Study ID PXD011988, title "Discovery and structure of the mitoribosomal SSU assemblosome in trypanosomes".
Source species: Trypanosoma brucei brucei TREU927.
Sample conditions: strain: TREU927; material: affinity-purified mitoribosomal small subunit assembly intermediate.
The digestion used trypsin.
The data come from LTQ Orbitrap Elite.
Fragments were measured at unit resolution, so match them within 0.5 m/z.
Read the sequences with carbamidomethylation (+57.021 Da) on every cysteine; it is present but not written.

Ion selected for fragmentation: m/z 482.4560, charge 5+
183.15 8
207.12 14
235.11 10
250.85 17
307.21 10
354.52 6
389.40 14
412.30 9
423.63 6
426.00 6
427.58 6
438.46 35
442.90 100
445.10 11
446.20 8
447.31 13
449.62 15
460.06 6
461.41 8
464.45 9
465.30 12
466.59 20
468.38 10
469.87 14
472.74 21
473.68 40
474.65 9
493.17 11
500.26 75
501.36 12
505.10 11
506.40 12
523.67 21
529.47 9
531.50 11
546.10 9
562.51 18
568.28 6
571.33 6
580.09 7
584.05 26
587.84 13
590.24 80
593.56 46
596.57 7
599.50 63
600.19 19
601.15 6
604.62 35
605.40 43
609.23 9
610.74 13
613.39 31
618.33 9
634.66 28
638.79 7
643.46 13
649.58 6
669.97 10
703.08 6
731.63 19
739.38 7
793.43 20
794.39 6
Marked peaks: 500.26 = y_4+, 250.85 = y_4++, 613.39 = y_5+, 307.21 = y_5++, 412.30 = y_7++, 571.33 = y_10++, 600.19 = y_11++, 643.46 = y_12++, 562.51 = b_10++, 669.97 = b_13++, 793.43 = b_15++, 501.36 = y_4+ isotope
Top hit: SVALHHHDLLSGASCPILPQQK
ID confidence: fairly confident
Other contenders: none in contention
PTMs: only the fixed ones; Theoretical neutral mass: 2407.2430 Da; Share of listed intensity explained: 21%; Bonds covered: 7 of 21; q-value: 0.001; From protein: Rhodanese domain-containing protein (Tb09.160.5050, Q38EP7); Species: Trypanosoma brucei